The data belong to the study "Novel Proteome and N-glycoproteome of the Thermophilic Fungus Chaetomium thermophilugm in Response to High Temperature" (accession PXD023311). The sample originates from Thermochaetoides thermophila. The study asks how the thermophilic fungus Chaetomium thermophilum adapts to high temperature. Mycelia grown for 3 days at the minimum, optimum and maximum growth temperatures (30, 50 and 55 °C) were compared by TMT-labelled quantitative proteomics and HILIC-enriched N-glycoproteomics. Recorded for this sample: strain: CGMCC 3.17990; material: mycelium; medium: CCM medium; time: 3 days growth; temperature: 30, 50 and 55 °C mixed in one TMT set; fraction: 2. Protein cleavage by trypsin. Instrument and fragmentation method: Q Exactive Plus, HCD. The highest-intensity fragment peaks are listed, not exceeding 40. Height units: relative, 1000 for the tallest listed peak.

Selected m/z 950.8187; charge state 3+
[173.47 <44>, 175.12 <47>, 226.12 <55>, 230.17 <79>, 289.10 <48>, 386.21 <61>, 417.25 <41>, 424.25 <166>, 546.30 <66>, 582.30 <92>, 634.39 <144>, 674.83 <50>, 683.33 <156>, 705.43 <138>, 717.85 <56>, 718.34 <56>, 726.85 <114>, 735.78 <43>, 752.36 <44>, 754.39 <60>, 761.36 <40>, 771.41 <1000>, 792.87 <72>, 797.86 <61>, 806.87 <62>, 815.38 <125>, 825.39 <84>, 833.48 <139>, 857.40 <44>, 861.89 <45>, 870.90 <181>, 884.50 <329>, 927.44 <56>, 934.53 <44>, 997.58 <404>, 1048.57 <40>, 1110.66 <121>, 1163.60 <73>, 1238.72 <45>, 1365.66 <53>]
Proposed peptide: (+229.16)-H(+57.02)PIAQTNDSDSC(+57.02)QIIIPQSQVGR (0.90)
Precursor mass error: +1.7 ppm | Explained intensity: 89% | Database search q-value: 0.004 | Organism: Chaetomium thermophilum
Peaks accounted for: {"y1": 175.12, "y5": 546.30, "y7": 771.41, "y7++": 386.21, "y8": 884.50, "y9": 997.58, "y10": 1110.66, "y11": 1238.72, "b1": 424.25, "b3": 634.39, "b4": 705.43, "b5": 833.48, "b5++": 417.25, "b6": 934.53, "b7": 1048.57, "b8": 1163.60, "b8++": 582.30, "b10": 1365.66, "b10++": 683.33, "b11++": 726.85, "b12++": 806.87, "b13++": 870.90, "b14++": 927.44, "y7-NH3": 754.39, "b10-NH3++": 674.83, "b11-H2O++": 717.85, "b11-NH3++": 718.34, "b12-H2O++": 797.86, "b13-H2O++": 861.89, "internal PQ": 226.12, "internal C(+57.02)Q": 289.10, "tag ion": 230.17}